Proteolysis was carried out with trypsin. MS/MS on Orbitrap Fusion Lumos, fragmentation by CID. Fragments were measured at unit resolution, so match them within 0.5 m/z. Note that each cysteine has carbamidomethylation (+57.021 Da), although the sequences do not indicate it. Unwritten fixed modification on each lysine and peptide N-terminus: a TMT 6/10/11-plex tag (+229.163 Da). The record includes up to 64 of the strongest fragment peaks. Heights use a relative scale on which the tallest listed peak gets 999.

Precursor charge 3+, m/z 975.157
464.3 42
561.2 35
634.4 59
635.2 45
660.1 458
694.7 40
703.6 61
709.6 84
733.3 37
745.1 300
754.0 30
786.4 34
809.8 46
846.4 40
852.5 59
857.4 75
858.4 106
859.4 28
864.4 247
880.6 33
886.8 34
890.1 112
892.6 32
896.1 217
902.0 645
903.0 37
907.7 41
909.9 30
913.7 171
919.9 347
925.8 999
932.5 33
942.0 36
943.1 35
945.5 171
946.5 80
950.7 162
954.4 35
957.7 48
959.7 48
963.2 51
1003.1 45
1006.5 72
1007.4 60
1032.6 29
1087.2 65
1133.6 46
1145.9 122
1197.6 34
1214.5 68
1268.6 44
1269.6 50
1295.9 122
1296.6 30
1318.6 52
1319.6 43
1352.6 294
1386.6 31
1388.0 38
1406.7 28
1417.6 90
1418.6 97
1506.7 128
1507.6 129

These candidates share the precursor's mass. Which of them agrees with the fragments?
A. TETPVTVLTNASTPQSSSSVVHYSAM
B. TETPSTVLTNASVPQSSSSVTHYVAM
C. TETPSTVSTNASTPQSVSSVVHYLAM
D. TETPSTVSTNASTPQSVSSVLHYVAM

C - TETPSTVSTNASTPQSVSSVVHYLAM. Matching b and y ions: 6 for A, 9 for B, 19 for C and 17 for D.

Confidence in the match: 99%
Annotated peaks: 634.4 y5; 733.3 y6; 1006.5 y9; 1417.6 y13; 709.6 y13^2; 896.1 y17^2; 561.2 b3; 846.4 b6; 945.5 b7; 1032.6 b8; 1318.6 b11; 660.1 b11^2; 1506.7 b13; 754.0 b13^2; 909.9 b16^2; 959.7 b17^2; 1003.1 b18^2; 1145.9 b21^2; 1295.9 b23^2; 1352.6 b24^2; 950.7 b17-H2O^2; 745.1 b13-H2O^2 or b5; 1319.6 b11+i; 1418.6 y13+i; 1507.6 b13+i